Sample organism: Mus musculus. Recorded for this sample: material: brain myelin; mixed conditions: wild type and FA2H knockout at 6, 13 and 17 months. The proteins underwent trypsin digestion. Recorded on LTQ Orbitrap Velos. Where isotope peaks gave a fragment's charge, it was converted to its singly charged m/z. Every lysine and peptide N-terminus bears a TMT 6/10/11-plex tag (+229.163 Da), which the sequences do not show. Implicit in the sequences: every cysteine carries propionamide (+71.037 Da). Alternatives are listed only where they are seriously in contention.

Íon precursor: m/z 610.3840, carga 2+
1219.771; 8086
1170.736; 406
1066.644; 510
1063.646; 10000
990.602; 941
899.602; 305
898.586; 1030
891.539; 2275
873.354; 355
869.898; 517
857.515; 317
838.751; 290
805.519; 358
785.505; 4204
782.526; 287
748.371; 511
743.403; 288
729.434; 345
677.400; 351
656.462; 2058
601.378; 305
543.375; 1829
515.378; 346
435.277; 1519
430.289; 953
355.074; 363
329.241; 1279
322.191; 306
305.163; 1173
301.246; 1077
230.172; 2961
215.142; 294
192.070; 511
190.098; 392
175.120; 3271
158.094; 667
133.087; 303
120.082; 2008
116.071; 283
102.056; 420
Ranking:
1. VTILELFR [high, 99%]
Modifications: only the fixed ones
Mass error: -0.4 ppm
Cleavages seen: 7 of 7
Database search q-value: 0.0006
From protein: Solute carrier family 2, facilitated glucose transporter member 1 (Slc2a1, P17809)
Protein positions: 257-264
Species: Mus musculus
Order taken from the database: none
Peak identities:
1219.771  prec
785.505  b5
175.120  y1
230.172  intact tag
891.539  y7
656.462  b4
120.082  Imm-F
543.375  b3
435.277  y3
329.241  b1
305.163  y2-NH3
301.246  a1
898.586  b6
430.289  b2
158.094  y1-NH3
102.056  Imm-E
677.400  y5
515.378  a3
322.191  y2
601.378  prec-H2O²⁺
215.142  internal TI